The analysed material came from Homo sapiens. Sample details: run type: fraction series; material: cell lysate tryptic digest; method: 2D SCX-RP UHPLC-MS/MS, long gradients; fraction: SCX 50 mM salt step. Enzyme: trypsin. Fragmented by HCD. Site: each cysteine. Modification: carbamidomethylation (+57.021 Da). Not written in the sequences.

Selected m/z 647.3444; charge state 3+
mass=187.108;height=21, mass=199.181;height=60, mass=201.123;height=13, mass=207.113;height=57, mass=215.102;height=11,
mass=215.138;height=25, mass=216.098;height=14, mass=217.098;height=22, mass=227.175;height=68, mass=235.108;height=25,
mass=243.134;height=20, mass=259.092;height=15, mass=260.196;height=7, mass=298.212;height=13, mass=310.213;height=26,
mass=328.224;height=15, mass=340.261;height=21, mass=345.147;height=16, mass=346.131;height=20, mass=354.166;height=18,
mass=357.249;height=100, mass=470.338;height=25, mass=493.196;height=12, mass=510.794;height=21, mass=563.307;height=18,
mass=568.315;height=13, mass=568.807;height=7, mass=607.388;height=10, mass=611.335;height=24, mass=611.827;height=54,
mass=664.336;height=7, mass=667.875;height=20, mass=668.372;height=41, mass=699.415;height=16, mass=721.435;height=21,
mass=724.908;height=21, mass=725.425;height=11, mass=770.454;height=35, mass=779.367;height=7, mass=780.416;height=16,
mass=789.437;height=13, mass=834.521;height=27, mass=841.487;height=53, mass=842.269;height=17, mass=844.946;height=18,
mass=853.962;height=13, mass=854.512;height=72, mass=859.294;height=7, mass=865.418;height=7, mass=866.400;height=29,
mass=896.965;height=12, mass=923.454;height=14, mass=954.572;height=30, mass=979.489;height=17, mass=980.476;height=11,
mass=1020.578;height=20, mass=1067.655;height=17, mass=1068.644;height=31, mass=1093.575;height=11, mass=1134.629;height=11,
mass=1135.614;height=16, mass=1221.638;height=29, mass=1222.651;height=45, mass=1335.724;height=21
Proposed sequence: FSQELLSN(+0.98)GELNHLPLK - very high
Modified residues: deamidation on N8 | Calculated mass: 1939.0051 Da | Intensity explained: 54% | Source protein: Nucleolar transcription factor 1 (UBTF, P17480) | Residues: 578-594 | Observed mass: 1939.011 Da | Order not fixed by the main ion series: G9-E10, L16-K17
Peak identities:
mass=187.108;height=21 (n/a), mass=199.181;height=60 (internal LL-CO), mass=201.123;height=13 (internal LS), mass=207.113;height=57 (a(2)), mass=215.102;height=11 (n/a),
mass=215.138;height=25 (internal EL-CO), mass=216.098;height=14 (internal SQ), mass=217.098;height=22 (b(2)-H2O), mass=227.175;height=68 (internal LL), mass=235.108;height=25 (b(2)),
mass=243.134;height=20 (internal EL), mass=259.092;height=15 (n/a), mass=260.196;height=7 (y(2)), mass=298.212;height=13 (n/a), mass=310.213;height=26 (n/a),
mass=328.224;height=15 (n/a), mass=340.261;height=21 (n/a), mass=345.147;height=16 (n/a), mass=346.131;height=20 (n/a), mass=354.166;height=18 (n/a),
mass=357.249;height=100 (y(3)), mass=470.338;height=25 (y(4)), mass=493.196;height=12 (n/a), mass=510.794;height=21 (y(9)(2+)), mass=563.307;height=18 (n/a),
mass=568.315;height=13 (y(10)(2+)), mass=568.807;height=7 (n/a), mass=607.388;height=10 (y(5)), mass=611.335;height=24 (n/a), mass=611.827;height=54 (y(11)(2+)),
mass=664.336;height=7 (n/a), mass=667.875;height=20 (n/a), mass=668.372;height=41 (y(12)(2+)), mass=699.415;height=16 (n/a), mass=721.435;height=21 (y(6)),
mass=724.908;height=21 (y(13)(2+)), mass=725.425;height=11 (n/a), mass=770.454;height=35 (n/a), mass=779.367;height=7 (n/a), mass=780.416;height=16 (y(14)-H2O(2+)),
mass=789.437;height=13 (y(14)(2+)), mass=834.521;height=27 (y(7)), mass=841.487;height=53 (n/a), mass=842.269;height=17 (n/a), mass=844.946;height=18 (y(15)-NH3(2+)),
mass=853.962;height=13 (n/a), mass=854.512;height=72 (n/a), mass=859.294;height=7 (n/a), mass=865.418;height=7 (n/a), mass=866.400;height=29 (n/a),
mass=896.965;height=12 (y(16)(2+)), mass=923.454;height=14 (n/a), mass=954.572;height=30 (n/a), mass=979.489;height=17 (n/a), mass=980.476;height=11 (n/a),
mass=1020.578;height=20 (y(9)), mass=1067.655;height=17 (n/a), mass=1068.644;height=31 (n/a), mass=1093.575;height=11 (n/a), mass=1134.629;height=11 (n/a),
mass=1135.614;height=16 (y(10)), mass=1221.638;height=29 (n/a), mass=1222.651;height=45 (y(11)), mass=1335.724;height=21 (y(12))